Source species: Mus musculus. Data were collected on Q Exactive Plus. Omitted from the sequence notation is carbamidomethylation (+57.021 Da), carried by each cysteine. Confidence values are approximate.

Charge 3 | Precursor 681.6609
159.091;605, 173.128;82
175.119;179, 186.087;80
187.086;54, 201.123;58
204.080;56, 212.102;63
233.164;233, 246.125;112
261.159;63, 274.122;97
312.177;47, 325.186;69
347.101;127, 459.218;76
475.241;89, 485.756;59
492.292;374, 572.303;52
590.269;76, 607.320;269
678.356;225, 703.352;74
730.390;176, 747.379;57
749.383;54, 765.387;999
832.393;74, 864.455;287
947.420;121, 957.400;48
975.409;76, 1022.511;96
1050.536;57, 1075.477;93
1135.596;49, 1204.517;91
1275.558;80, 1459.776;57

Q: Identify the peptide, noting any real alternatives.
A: LSGSNLCSSSWVSADGFLR - confident, 99%

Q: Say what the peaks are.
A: 159.091 [immonium W], 173.128 [a2], 175.119 [y1], 201.123 [b2], 233.164 [internal FL-CO], 246.125 [internal LC-CO], 261.159 [internal FL], 274.122 [internal LC], 459.218 [b5], 492.292 [y4], 572.303 [b6], 607.320 [y5], 678.356 [y6], 747.379 [y7-H2O], 765.387 [y7], 864.455 [y8], 1050.536 [y9]

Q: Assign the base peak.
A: That peak, m/z 765.387, is y7: the last 7 residues (SADGFLR), charge 1+.

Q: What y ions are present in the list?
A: y1, y4, y5, y6, y7, y8 and y9.

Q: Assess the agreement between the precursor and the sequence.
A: Calculation gives m/z 681.6582, hence an error of +4.0 ppm.

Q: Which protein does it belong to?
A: Pre-mRNA-processing factor 40 homolog A (Prpf40a, Q9R1C7), residues 33 to 51.